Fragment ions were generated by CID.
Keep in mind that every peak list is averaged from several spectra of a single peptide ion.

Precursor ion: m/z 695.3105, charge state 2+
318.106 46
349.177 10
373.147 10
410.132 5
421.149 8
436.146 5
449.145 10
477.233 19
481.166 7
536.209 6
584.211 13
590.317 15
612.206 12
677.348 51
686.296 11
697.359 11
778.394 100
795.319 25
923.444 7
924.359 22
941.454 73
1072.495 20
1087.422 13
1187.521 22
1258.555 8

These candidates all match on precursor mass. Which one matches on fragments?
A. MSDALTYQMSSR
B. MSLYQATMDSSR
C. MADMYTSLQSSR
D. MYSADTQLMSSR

(C)

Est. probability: 99%
Peak assignments:
b3 318.106
y3 349.177
int. DMY 410.132
a4 421.149
b4 449.145
y4 477.233
int. ADMY 481.166
a5 584.211
y5 590.317
b5 612.206
y6 677.348
precursor-H2O++ 686.296
y7 778.394
y8-H2O 923.444
y8 941.454
y9 1072.495
y10 1187.521
y11 1258.555